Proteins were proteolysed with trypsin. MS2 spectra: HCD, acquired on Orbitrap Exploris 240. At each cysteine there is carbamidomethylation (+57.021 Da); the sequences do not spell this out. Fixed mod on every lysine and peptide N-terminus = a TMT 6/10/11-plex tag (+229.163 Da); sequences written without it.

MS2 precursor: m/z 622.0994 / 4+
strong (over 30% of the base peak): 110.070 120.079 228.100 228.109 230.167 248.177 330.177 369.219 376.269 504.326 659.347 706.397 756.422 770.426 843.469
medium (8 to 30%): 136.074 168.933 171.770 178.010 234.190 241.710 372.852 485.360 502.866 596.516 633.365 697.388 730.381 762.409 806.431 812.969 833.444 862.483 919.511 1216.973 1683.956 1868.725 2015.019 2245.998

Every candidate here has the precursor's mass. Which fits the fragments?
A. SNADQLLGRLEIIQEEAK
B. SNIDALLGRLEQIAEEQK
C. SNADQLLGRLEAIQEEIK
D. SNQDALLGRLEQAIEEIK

Answer: B
The counts of b and y ions that match are 3 for A, 11 for B, 1 for C and 1 for D.

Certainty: 0.99
Fragment ions: 376.269 [y1]; 770.426 [b12²⁺]; 230.167 [intact tag]; 659.347 [b4]; 706.397 [b11²⁺]; 843.469 [b6]; 504.326 [y2]; 762.409 [y4]; 862.483 [b14²⁺]; 633.365 [y3]; 730.381 [b5]; 833.444 [y5]; 697.388 [b11-H2O²⁺]